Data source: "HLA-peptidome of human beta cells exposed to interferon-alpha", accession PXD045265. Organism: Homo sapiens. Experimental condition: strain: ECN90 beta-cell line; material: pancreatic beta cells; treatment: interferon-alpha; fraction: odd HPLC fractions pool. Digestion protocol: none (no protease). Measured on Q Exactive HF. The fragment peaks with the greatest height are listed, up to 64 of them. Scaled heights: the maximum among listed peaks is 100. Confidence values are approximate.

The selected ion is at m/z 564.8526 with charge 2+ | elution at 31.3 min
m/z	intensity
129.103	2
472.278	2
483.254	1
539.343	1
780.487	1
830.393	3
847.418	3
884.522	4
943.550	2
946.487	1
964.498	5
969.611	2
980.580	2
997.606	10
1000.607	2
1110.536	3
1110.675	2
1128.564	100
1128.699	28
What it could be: {"KEEKQKLIL": "strong, 90%"}
PTMs: none
Error: -0.7 ppm
Explained intensity: 27%
Backbone bonds with an ion: 3 of 8
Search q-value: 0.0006
Protein: E3 ubiquitin-protein ligase makorin-1 (MKRN1, Q9UHC7)
Organism: Homo sapiens
Neutral mass: 1127.691 Da
Annotated peaks:
884.522  b7
969.611  a8
980.580  b8-NH3
997.606  b8
1000.607  y8
1128.699  prec